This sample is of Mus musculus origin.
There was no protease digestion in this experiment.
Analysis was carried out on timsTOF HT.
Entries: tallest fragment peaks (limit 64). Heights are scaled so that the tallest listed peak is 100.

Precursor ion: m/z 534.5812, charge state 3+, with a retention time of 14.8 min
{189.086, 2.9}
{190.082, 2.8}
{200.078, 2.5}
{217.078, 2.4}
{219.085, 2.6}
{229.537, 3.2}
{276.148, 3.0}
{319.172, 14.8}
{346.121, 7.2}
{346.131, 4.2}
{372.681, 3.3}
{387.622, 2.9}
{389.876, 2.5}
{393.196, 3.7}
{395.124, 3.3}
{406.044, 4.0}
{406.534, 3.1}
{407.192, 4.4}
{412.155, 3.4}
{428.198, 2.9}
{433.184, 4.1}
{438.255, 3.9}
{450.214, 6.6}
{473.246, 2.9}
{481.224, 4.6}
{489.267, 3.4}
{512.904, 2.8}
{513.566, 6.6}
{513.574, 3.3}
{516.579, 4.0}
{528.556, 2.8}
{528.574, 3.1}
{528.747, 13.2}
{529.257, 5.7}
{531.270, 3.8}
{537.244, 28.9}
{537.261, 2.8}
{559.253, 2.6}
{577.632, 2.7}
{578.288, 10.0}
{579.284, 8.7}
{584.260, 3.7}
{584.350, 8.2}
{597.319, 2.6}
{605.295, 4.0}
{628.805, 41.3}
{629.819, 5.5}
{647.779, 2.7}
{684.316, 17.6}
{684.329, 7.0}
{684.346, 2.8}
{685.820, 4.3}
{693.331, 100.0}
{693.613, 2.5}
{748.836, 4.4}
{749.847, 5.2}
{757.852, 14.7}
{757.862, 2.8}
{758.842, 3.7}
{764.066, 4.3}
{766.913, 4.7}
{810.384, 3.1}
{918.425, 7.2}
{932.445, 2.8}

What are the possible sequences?
SEETVRESFSMGSR
P(correct): 99%

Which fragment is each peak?
a2 (189.086), b2 (217.078), y3 (319.172), b3 (346.121), b7-H2O++ (407.192), y4-NH3 (433.184), y4 (450.214), p-H2O+++ (528.574), y9++ (528.747), y5 (537.244), y10++ (578.288), y11++ (628.805), y6 (684.316), b6-H2O (684.329), y12++ (693.331), y13-H2O++ (748.836), y13++ (757.852), b8 (918.425)

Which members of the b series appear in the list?
b2, b3 and b8.

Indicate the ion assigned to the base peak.
m/z 693.331 is labelled y12++, which refers to the last 12 residues (ETVRESFSMGSR), charge 2+.